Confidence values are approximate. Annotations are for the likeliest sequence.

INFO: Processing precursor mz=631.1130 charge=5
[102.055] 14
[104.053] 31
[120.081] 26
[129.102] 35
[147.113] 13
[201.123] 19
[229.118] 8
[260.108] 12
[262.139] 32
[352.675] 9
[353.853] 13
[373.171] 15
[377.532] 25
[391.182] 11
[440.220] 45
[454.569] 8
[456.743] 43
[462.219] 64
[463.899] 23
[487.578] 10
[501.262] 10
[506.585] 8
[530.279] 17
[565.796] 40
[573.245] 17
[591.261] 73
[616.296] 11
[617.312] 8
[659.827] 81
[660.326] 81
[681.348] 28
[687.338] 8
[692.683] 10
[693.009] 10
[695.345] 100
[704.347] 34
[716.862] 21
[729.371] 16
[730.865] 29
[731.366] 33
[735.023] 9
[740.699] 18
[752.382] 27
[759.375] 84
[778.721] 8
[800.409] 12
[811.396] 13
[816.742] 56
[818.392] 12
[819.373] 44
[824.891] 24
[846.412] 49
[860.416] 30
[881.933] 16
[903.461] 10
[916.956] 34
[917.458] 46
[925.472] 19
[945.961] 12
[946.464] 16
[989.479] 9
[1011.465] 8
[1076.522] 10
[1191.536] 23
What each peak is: y1+ +K at 147.113, y2+ +D at 262.139, y3+ +E at 391.182, y4+ +A at 462.219, y5+ +E at 591.261, y6+ +L at 704.347, y6++ at 352.675, y7+ +D at 819.373, y9+ +GL at 989.479, y11+ +DS at 1191.536, y12++ +K at 660.326, y13++ +L at 716.862, y14++ +A at 752.382, y16++ +GM at 846.412, y17++ +A at 881.933, y18++ +A at 917.458, y19++ +G at 945.961, b7++ at 456.743, b8++ +F at 530.279, b8+++ at 353.853, b9++ +A at 565.796, b9+++ at 377.532, b11++ +MG at 659.827, b11+++ at 440.220, b12++ +A at 695.345, b12+++ at 463.899, b13++ +A at 730.865, b13+++ at 487.578, b14++ +G at 759.375, b14+++ at 506.585, b15++ +M at 824.891, b16++ +A at 860.416, b17++ +L at 916.956, b19+++ +KD at 692.683, b21+++ +SG at 740.699, b23+++ +LD at 816.742, y1-H2O+ at 129.102, y3-H2O+ at 373.171, y5-H2O+ at 573.245, b2-NH3++ at 120.081, internal LD-CO at 201.123, internal LD at 229.118, internal AMG at 260.108, Imm-E at 102.055, Imm-M at 104.053, b13++ isotope at 731.366, y19++ isotope at 946.464
Putative peptide: RVDRFTHFAMGAAGMALKDSGLDLEAEDK
Assignment confidence: 0.99
Chemical formula: C135H215N39O44S2 | Calculated mass: 3150.5227 Da | Precursor mass error: +1.9 ppm | Intensity explained: 88% | Protein's organism: Akkermansia muciniphila | Observed mass: 3150.529 Da | Residues the ladder does not order: R1-H7

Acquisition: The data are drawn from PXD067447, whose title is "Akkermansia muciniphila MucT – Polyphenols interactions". This one is from Akkermansia muciniphila ATCC BAA-835. Recorded for this sample: strain: MucT (ATCC BAA-835); material: cells; medium: basal medium; treatment: vehicle control; time: 12 h. Peptides were produced with trypsin as the protease. Fragmentation was carried out by HCD, with Orbitrap Exploris 480 as the instrument.